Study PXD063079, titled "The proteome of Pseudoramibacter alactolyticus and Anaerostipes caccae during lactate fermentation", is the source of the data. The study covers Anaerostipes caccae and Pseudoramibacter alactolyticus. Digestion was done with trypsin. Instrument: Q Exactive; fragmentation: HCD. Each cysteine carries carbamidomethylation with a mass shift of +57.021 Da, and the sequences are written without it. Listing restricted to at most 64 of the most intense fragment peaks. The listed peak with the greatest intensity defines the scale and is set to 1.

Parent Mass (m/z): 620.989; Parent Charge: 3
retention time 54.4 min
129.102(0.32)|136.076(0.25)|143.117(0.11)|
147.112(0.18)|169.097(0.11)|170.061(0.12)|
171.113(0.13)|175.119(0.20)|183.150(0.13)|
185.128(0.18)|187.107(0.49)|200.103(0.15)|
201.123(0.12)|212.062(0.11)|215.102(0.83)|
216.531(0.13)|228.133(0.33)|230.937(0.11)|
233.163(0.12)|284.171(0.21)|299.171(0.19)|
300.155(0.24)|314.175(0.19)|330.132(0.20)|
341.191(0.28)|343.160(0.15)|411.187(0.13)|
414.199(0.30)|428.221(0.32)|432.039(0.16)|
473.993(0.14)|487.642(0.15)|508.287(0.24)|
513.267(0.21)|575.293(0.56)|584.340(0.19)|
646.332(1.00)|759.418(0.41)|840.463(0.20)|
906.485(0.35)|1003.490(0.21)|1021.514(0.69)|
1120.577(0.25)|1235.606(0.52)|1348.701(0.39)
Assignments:
* 147.112 = y1 +K
* 284.171 = y2 +H
* 341.191 = y3 +G
* 428.221 = y4 +S
* 575.293 = y5 +F
* 646.332 = y6 +A
* 759.418 = y7 +L
* 906.485 = y8 +F
* 1021.514 = y9 +D
* 1120.577 = y10 +V
* 1235.606 = y11 +D
* 1348.701 = y12 +L
* 215.102 = b2 +VD
* 314.175 = b3 +V
* 513.267 = b5 +QA
* 129.102 = y1-H2O
* 1003.490 = y9-H2O
* 187.107 = a2
* 185.128 = internal-AL
* 200.103 = internal-QA
* 228.133 = internal-VQ
* 299.171 = internal-VQA
* 300.155 = internal-ALD
* 330.132 = internal-DVD
* 343.160 = internal-DVQ
* 414.199 = internal-DVQA
Assignment: VDVQALDVDFLAFSGHK (0.99)
Modified residues: none
Molecular formula: C85H129N21O26
Share of listed intensity explained: 76%
Bonds covered: 14 of 16
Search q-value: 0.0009